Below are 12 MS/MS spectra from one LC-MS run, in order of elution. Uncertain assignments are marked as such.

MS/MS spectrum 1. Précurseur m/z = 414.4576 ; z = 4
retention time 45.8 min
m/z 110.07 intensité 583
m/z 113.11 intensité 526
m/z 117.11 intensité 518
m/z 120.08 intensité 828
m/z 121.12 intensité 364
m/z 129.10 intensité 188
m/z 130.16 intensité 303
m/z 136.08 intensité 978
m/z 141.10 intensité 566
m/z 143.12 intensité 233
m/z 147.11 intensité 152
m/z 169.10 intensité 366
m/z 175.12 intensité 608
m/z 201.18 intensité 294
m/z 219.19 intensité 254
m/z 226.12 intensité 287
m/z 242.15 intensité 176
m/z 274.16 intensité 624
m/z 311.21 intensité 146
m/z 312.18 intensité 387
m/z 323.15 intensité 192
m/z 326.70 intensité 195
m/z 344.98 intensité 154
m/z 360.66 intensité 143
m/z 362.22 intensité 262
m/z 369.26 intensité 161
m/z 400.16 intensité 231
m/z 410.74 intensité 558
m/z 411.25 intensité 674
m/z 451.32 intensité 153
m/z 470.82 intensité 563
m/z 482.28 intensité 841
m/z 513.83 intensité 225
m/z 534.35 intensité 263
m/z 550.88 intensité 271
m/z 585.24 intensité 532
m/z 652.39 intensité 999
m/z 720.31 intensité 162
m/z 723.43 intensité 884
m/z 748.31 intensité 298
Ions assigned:
- 175.12: y1 +R
- 312.18: y2 +H
- 411.25: y3 +V
- 482.28: y4 +A
- 652.39: y6 +GL
- 326.70: y6++
- 723.43: y7 +A
- 362.22: y7++
- 410.74: y8++ +P
- 274.16: y8+++
- 323.15: b3 +NAH
- 585.24: b5 +FD
- 748.31: b6 +Y
- 720.31: a6
- 141.10: internal PA-CO
- 169.10: internal PA
- 226.12: internal PAG
- 242.15: internal AGL
- 400.16: internal HFD
- 110.07: imm H
- 120.08: imm F
- 136.08: imm Y
Proposed sequence: NAHFDYSPAGLAVHR
Estimated confidence: high, 99%
Formula: C74H107N23O21
Bonds covered: 10 of 14
Stretches of unproven order: N1-H3, F4-D5, G10-L11

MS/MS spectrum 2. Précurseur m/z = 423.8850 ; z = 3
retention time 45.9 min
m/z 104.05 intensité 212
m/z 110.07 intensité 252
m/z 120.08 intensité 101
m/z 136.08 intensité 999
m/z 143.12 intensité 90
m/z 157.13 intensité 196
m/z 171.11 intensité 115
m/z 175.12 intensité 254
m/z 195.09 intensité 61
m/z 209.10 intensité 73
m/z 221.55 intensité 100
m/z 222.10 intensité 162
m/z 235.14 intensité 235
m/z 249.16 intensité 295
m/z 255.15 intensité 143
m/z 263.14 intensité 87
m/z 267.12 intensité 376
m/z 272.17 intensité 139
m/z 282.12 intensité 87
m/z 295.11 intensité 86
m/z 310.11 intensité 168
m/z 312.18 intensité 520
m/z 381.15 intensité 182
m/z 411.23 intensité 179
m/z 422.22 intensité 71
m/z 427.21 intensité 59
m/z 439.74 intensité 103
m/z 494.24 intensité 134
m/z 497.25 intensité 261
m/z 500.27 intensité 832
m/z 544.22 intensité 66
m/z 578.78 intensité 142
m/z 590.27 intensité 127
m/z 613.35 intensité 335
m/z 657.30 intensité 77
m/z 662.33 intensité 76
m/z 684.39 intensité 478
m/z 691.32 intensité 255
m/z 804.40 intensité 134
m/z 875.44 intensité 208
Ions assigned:
- 175.12: y1 +R
- 272.17: y2 +P
- 500.27: y4 +PM
- 613.35: y5 +L
- 684.39: y6 +A
- 411.23: y7++ +H
- 439.74: y8++ +G
- 497.25: y9++ +N(deam)
- 578.78: y10++ +Y
- 657.30: b6
- 255.15: y2-NH3
- 249.16: a2
- 195.09: internal GH
- 209.10: internal HA
- 310.11: internal N(deam)GH
- 381.15: internal N(deam)GHA
- 104.05: imm M
- 110.07: imm H
- 136.08: imm Y
Proposed sequence: LYN(deam)GHALPMPR
Estimated confidence: high, 99%
Formula: C57H88N16O15S
Bonds covered: 9 of 10
Stretches of unproven order: P8-M9
Looks chimeric with: MYVALTYDHR, charge 3, m/z 423.54; its peaks: b2 295.11, y2 312.18, y3 427.21, y4 590.27, y5 691.32, y6 804.40, y7 875.44

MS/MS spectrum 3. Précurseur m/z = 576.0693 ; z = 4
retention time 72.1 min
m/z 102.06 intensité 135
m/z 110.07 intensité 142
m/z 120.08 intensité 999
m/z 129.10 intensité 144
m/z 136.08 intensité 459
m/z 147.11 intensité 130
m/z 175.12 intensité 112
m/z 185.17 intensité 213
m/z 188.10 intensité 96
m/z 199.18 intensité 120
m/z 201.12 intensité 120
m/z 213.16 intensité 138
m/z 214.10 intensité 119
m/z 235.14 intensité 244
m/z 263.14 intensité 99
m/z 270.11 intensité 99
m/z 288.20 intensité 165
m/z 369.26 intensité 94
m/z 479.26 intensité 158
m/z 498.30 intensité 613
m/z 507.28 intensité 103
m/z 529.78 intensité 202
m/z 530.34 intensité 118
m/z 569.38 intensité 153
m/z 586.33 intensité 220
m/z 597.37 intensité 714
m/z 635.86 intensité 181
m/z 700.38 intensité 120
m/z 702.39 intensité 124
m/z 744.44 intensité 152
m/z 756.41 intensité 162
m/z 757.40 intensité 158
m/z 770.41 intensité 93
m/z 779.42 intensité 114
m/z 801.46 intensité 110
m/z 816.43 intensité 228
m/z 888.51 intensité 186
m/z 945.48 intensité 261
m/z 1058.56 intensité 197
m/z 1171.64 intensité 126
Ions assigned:
- 147.11: y1 +K
- 530.34: y4 +INR
- 702.39: y6 +GD
- 816.43: y7 +N
- 945.48: y8 +E
- 1058.56: y9 +L
- 529.78: y9++
- 1171.64: y10 +L
- 586.33: y10++
- 635.86: y11++ +V
- 700.38: y12++ +E
- 779.42: y14++ +GT
- 369.26: b3 +RIV
- 498.30: b4 +E
- 597.37: b5 +V
- 744.44: b6 +F
- 801.46: b7 +G
- 129.10: y1-H2O
- 770.41: y14-H2O++
- 507.28: b9-H2O++
- 569.38: a5
- 185.17: internal IV-CO
- 213.16: internal IV
- 102.06: imm E
- 120.08: imm F
Proposed sequence: RIVEVFGTEVLLENGDINRK
Estimated confidence: high, 99%
Formula: C101H169N29O32
Bonds covered: 14 of 19
Stretches of unproven order: R1-V3, G15-D16, I17-R19

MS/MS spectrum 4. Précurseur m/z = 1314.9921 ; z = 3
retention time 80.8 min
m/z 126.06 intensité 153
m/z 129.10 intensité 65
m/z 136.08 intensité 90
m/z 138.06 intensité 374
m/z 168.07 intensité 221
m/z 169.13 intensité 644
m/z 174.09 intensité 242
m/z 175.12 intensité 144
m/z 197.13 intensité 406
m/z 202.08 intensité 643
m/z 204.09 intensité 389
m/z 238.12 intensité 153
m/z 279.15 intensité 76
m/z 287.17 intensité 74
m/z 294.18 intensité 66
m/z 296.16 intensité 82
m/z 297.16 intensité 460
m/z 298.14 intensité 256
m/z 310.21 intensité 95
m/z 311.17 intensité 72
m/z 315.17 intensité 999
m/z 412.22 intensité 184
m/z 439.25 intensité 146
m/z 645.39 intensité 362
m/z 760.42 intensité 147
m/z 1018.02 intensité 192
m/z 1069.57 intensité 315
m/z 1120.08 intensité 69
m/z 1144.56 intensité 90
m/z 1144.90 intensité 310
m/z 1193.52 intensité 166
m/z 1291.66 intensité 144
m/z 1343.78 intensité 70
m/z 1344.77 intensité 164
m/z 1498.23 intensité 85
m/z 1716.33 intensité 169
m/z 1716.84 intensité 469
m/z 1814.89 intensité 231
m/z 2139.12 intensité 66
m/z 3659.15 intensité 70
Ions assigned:
- 645.39: y6
- 760.42: y7 +D
- 1291.66: y11
- 1069.57: y19++
- 1120.08: y20++ +T
- 202.08: b2 +NS
- 315.17: b3 +L
- 412.22: b4 +P
- 129.10: y1-H2O
- 1716.84: y15-NH3
- 297.16: b3-H2O
- 298.14: b3-NH3
- 174.09: a2
- 287.17: a3
- 169.13: internal PV-CO
- 197.13: internal PV
- 294.18: internal PVP
- 296.16: internal TPP
- 310.21: internal LPV
- 439.25: internal PVLE
- 136.08: imm Y
Proposed sequence: NSLPVPVLETYNTC(cam)DTPPPLNNLTPYRDDGKEALK with an M+1 precursor
Estimated confidence: low, 60%
Other contenders: NSLPVPVLETYN(deam)TC(cam)DTPPPLNNLTPYRDDGKEALK (very low, 30%)
A deamidated peptide is hard to tell from a heavier isotope of the unmodified one.

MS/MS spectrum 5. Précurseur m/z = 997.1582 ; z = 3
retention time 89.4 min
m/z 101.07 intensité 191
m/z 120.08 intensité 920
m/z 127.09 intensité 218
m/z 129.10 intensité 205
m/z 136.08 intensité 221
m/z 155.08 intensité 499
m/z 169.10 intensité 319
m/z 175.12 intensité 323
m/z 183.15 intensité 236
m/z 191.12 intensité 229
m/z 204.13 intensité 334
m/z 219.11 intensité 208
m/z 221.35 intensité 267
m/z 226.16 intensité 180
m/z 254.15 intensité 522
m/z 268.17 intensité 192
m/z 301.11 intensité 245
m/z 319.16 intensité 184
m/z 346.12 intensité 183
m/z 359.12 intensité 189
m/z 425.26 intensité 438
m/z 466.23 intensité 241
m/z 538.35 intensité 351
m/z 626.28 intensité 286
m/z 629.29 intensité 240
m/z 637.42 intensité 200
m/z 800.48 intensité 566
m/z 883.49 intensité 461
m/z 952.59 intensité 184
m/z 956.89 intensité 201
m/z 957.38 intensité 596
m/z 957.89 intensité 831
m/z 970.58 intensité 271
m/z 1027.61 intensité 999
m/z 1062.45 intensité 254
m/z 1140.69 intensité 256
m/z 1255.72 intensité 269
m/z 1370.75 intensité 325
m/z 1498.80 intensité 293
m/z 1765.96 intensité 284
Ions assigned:
- 175.12: y1 +R
- 425.26: y3 +HL
- 538.35: y4 +I
- 637.42: y5 +V
- 800.48: y6 +Y
- 970.58: y8 +GI
- 1027.61: y9 +G
- 1140.69: y10 +L
- 1255.72: y11 +D
- 1370.75: y12 +D
- 1498.80: y13 +Q
- 1765.96: y16 +PAV
- 883.49: y16++
- 155.08: b2 +GP
- 254.15: b3 +V
- 127.09: a2
- 226.16: a3
- 169.10: internal PA
- 268.17: internal PAV
- 359.12: internal QDD
- 626.28: internal PAVQDD
- 101.07: imm Q
- 136.08: imm Y
Proposed sequence: GPVMSQYDNMTPAVQDDLGGIYVIHLR
Estimated confidence: high, 99%
Formula: C131H205N35O41S2
Bonds covered: 14 of 26
Stretches of unproven order: G1-P2, M4-T11, P12-V14, G20-I21, H25-L26

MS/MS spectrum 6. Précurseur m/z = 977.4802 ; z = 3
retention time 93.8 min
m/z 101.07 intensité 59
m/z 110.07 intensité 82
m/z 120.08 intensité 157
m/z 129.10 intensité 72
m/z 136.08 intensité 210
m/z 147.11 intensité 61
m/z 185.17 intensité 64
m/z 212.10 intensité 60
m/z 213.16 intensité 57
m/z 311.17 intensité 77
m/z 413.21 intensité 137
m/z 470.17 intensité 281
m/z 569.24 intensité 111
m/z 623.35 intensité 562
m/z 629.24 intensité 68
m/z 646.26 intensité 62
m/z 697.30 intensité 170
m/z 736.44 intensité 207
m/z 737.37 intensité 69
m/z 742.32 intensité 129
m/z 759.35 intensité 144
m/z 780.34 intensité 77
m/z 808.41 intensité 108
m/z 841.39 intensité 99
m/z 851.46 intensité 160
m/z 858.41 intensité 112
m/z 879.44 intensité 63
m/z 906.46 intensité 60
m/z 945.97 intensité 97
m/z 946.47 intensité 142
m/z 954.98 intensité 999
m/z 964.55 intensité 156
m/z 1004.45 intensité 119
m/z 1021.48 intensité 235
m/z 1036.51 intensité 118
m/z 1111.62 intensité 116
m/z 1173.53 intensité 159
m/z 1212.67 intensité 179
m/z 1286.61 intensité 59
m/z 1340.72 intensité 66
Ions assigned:
- 147.11: y1 +K
- 413.21: y3 +HE
- 623.35: y5 +PL
- 736.44: y6 +I
- 851.46: y7 +D
- 964.55: y8 +L
- 1111.62: y9 +F
- 1212.67: y10 +T
- 1340.72: y11 +Q
- 906.46: y15++
- 954.98: y16++ +P
- 1036.51: y17++ +Y
- 646.26: b6
- 759.35: b7 +I
- 858.41: b8 +V
- 1021.48: b9 +Y
- 945.97: y16-H2O++
- 946.47: y16-NH3++
- 629.24: b6-NH3
- 742.32: b7-NH3
- 841.39: b8-NH3
- 1004.45: b9-NH3
- 129.10: a2
- 185.17: internal IV-CO
- 213.16: internal IV
- 470.17: internal PPC(cam)D
- 569.24: internal PPC(cam)DV
- 697.30: internal PPC(cam)DVQ
- 101.07: imm Q
- 110.07: imm H
- 120.08: imm F
- 136.08: imm Y
Proposed sequence: VGNC(cam)TNIVYPPC(cam)DVQTFLDIPLHEK with an M+1 precursor
Estimated confidence: fairly high, 90%
Formula: C130H201N33O40S2
Bonds covered: 14 of 24
Stretches of unproven order: V1-N6, P11-V14, P21-L22, H23-E24

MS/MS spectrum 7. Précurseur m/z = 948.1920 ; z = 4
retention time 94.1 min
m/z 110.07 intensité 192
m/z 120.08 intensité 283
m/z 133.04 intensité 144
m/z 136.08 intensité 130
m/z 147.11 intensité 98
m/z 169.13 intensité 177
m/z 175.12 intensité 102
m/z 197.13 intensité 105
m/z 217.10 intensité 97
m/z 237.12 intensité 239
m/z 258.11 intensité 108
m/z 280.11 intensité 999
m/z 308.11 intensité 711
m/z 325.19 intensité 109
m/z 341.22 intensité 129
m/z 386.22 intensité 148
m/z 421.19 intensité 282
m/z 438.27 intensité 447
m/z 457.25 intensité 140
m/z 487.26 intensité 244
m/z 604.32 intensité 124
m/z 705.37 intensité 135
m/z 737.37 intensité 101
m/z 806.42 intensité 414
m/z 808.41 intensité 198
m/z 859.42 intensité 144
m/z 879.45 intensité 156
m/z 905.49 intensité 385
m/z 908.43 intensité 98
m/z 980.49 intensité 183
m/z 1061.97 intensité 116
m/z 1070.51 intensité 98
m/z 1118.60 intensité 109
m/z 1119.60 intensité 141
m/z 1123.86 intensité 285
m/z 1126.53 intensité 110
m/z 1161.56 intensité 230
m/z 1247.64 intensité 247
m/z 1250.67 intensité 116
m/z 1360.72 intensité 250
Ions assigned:
- 175.12: y1 +R
- 386.22: y3 +PN
- 457.25: y4 +A
- 604.32: y5 +F
- 705.37: y6 +T
- 806.42: y7 +T
- 905.49: y8 +V
- 1118.60: y10 +NV
- 1247.64: y11 +E
- 1360.72: y12 +I
- 308.11: b2 +C(cam)F
- 421.19: b3 +I
- 133.04: a1
- 280.11: a2
- 325.19: internal LNP
- 110.07: imm H
- 120.08: imm F
- 136.08: imm Y
- 1119.60: y10 isotope
Proposed sequence: C(cam)FIC(cam)NSQDPYHETLNPDSHLIENVVTTFAPNR with an M+1 precursor
Estimated confidence: fairly high, 90%
Formula: C164H246N46O54S2
Bonds covered: 12 of 31
Stretches of unproven order: C1-F2, C4-L20, N23-V24, P30-N31

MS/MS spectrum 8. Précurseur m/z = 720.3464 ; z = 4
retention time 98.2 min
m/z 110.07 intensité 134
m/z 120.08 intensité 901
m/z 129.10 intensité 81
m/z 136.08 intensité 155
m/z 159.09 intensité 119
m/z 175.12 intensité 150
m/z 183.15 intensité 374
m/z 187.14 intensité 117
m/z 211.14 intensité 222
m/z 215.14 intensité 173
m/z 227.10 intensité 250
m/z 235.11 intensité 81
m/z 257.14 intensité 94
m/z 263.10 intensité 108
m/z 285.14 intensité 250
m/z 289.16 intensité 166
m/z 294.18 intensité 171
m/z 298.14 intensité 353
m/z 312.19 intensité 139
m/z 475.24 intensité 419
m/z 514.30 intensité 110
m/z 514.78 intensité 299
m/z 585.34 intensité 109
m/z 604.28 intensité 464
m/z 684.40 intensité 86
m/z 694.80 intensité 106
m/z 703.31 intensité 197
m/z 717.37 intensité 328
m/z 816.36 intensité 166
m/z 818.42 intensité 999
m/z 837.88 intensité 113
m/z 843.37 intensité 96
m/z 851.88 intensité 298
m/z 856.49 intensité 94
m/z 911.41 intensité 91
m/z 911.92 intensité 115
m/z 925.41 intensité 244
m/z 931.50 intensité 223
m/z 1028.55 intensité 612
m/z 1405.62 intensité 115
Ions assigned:
- 175.12: y1 +R
- 289.16: y3 +GG
- 475.24: y4 +W
- 604.28: y5 +E
- 717.37: y6 +L
- 818.42: y7 +T
- 931.50: y8 +I
- 1028.55: y9 +P
- 514.78: y9++
- 285.14: b2 +HF
- 1405.62: b11
- 703.31: b11++
- 816.36: b13++ +PE
- 851.88: b14++ +A
- 925.41: b15++ +F
- 227.10: b3-H2O++
- 694.80: b11-NH3++
- 843.37: b14-NH3++
- 257.14: a2
- 183.15: internal LP-CO
- 187.14: internal IT-CO
- 211.14: internal LP
- 215.14: internal IT
- 294.18: internal PIT-H2O
- 298.14: internal PEA
- 312.19: internal PIT
- 110.07: imm H
- 120.08: imm F
- 136.08: imm Y
- 159.09: imm W
Proposed sequence: HFWDGKEYDNLPEAFPITLEWGGR with an M+1 precursor
Estimated confidence: fairly high, 90%
Formula: C135H185N33O38
Bonds covered: 12 of 23
Stretches of unproven order: H1-F2, W3-L11, P12-E13

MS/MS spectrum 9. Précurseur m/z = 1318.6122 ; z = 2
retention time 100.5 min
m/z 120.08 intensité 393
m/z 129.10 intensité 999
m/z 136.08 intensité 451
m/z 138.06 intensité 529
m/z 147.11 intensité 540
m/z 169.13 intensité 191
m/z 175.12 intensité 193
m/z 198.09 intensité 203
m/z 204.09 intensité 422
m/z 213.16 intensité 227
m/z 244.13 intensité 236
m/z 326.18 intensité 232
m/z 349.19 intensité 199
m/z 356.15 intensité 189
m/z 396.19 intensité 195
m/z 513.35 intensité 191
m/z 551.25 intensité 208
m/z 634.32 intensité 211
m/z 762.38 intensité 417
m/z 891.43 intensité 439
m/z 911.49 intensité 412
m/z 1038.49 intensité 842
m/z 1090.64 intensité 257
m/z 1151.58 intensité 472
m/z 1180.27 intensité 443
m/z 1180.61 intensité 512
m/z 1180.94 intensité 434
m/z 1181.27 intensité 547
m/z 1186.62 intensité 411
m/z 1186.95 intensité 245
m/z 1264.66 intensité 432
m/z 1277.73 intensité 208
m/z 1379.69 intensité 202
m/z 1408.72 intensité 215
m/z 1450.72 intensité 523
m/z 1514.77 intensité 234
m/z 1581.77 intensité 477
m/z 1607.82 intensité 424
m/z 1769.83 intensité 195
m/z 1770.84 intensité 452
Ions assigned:
- 147.11: y1 +K
- 634.32: y5
- 762.38: y6 +Q
- 891.43: y7 +E
- 1038.49: y8 +F
- 1151.58: y9 +L
- 1264.66: y10 +L
- 1379.69: y11 +D
- 1450.72: y12 +A
- 1581.77: y13 +M
- 1769.83: y15 +GM
- 129.10: y1-H2O
- 244.13: internal SGV
- 120.08: imm F
- 136.08: imm Y
Proposed sequence: IMSGVYSQ(deam)GMMADLLFEQQMVEK
Estimated confidence: medium, 80%
Other contenders: IMSGVYSQGMMADLLFEQQMVEK with an M+1 precursor (very low, 15%)
A deamidated peptide is hard to tell from a heavier isotope of the unmodified one.

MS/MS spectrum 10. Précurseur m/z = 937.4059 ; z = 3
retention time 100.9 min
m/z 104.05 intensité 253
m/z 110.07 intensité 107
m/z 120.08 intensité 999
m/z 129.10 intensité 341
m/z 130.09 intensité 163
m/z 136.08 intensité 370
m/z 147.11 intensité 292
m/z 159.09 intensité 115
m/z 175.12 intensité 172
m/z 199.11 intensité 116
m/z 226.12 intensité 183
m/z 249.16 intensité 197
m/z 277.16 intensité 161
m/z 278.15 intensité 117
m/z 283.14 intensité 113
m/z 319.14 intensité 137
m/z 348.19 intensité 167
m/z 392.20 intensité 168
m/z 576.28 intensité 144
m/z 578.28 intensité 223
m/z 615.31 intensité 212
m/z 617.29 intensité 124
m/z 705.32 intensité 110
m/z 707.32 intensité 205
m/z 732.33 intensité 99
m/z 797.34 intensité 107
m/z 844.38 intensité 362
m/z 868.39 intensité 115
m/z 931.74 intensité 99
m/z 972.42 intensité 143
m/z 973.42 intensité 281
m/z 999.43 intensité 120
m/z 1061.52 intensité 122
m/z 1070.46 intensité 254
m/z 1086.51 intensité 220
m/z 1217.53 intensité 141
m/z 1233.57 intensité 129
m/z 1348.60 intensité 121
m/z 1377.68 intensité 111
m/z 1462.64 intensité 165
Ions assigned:
- 147.11: y1 +K
- 278.15: y2 +M
- 392.20: y4 +GG
- 578.28: y5 +W
- 707.32: y6 +E
- 844.38: y7 +H
- 973.42: y8 +E
- 1086.51: y9 +L
- 1233.57: y10 +F
- 617.29: y10++
- 1348.60: y11 +D
- 1462.64: y12 +N
- 797.34: y13++ +M
- 319.14: b3 +FGN
- 576.28: b5 +KE
- 705.32: b6 +E
- 868.39: b7 +Y
- 999.43: b8 +M
- 1070.46: b9 +A
- 1217.53: b10 +F
- 129.10: y1-H2O
- 130.09: y1-NH3
- 931.74: parent-NH3+++
- 104.05: imm M
- 110.07: imm H
- 120.08: imm F
- 136.08: imm Y
- 159.09: imm W
Proposed sequence: FGNKEEYMAFMNDFLEHEWGGMK
Estimated confidence: high, 99%
Formula: C127H176N30O37S3
Bonds covered: 18 of 22
Stretches of unproven order: F1-N3, K4-E5

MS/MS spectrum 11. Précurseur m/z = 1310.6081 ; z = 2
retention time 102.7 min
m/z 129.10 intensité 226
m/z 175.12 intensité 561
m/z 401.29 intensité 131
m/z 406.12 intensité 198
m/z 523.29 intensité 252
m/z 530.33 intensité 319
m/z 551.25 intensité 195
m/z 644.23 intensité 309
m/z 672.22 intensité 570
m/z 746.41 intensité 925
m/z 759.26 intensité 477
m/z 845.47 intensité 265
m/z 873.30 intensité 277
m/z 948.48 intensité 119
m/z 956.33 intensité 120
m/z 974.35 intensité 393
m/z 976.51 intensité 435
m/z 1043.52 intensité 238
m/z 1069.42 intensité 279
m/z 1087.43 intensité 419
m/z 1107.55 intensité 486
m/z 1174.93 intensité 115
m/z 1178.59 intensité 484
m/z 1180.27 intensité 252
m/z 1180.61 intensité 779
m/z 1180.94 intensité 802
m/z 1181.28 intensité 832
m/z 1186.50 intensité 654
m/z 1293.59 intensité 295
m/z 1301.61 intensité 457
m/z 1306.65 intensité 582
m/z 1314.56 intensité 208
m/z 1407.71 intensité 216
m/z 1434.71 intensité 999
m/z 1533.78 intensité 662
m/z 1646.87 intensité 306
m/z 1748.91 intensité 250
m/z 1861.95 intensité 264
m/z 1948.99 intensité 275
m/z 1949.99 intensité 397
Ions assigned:
- 175.12: y1 +R
- 401.29: y3 +LI
- 530.33: y4 +E
- 746.41: y6 +SE
- 845.47: y7 +V
- 976.51: y8 +M
- 1107.55: y9 +M
- 1178.59: y10 +A
- 1306.65: y11 +Q
- 1434.71: y12 +Q
- 1533.78: y13 +V
- 1646.87: y14 +L
- 1861.95: y16 +NT
- 1948.99: y17 +S
- 1043.52: y18++ +H
- 406.12: b3 +NMC(cam)
- 672.22: b5 +EH
- 759.26: b6 +S
- 873.30: b7 +N
- 974.35: b8 +T
- 1087.43: b9 +L
- 1186.50: b10 +V
- 1314.56: b11 +Q
- 956.33: b8-H2O
- 1069.42: b9-H2O
- 644.23: a5
- 1301.61: parent-H2O++
- 1949.99: y17 isotope
Proposed sequence: NMC(cam)EHSNTLVQQAMMVSEELIR
Estimated confidence: high, 99%
Formula: C106H178N32O37S4
Bonds covered: 17 of 21
Stretches of unproven order: N1-C3, S17-E18

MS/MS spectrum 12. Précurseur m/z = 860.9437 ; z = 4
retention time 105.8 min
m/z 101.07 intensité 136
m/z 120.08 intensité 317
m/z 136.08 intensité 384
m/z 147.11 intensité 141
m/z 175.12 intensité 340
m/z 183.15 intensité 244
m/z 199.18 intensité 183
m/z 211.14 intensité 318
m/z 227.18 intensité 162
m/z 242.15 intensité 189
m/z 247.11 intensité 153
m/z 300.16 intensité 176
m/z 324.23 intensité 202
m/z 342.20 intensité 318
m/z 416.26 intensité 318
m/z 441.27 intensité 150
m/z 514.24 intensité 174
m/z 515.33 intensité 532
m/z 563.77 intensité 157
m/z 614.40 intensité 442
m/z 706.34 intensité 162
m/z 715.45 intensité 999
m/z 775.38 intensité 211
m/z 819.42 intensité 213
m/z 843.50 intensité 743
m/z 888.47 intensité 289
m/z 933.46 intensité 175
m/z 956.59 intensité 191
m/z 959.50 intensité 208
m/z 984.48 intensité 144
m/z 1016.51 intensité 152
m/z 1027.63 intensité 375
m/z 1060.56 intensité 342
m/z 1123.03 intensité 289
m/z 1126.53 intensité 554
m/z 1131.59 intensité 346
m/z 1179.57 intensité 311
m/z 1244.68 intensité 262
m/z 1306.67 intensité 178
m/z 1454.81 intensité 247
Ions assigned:
- 175.12: y1 +R
- 416.26: y3 +LQ
- 515.33: y4 +V
- 614.40: y5 +V
- 715.45: y6 +T
- 843.50: y7 +Q
- 956.59: y8 +I
- 1027.63: y9 +A
- 706.34: b6
- 819.42: b7 +L
- 1123.03: b20++
- 247.11: b2-H2O
- 199.18: internal LL-CO
- 227.18: internal LL
- 242.15: internal IQ
- 101.07: imm Q
- 136.08: imm Y
Proposed sequence: YTLEQALLSASQEIEMHADNPAAIQTVVLQR with an M+1 precursor
Estimated confidence: fairly high, 90%
Formula: C149H243N41O50S
Bonds covered: 11 of 30
Stretches of unproven order: Y1-A6, L8-N20, P21-A22, L29-Q30

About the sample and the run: In terms of species, the sample is from Homo sapiens. Experimental condition: material: kidney tissue; method: LC-MS/MS, Q Exactive HF. The protein sample was treated with trypsin for digestion. Fragmented using HCD.